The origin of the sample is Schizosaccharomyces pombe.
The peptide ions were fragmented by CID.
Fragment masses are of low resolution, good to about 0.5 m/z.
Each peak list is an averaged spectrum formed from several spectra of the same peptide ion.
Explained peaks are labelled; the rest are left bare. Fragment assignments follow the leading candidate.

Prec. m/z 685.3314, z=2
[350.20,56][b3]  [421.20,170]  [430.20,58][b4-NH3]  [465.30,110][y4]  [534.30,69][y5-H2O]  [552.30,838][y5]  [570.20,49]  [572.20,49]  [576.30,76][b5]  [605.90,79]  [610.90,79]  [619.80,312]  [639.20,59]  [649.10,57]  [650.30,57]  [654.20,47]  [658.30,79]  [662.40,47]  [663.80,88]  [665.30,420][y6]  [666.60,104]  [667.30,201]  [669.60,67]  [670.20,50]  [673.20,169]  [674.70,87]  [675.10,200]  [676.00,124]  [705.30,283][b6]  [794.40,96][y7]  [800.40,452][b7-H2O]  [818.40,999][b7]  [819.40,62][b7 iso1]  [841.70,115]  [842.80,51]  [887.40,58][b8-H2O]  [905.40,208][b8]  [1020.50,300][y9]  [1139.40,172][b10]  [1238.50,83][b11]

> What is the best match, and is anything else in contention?
TFTPEEISSM(ox)VL (prob. 99%)

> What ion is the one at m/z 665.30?
That peak, m/z 665.30, is y6: the last 6 residues (ISSMVL), charge 1+.

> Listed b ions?
b3, b5, b6, b7, b8, b10 and b11.

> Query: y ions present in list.
y4, y5, y6, y7 and y9.

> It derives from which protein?
Probable heat shock protein ssa1 (ssa1, Q10265), residues 111 to 122; number of other genes with the same peptide: 1.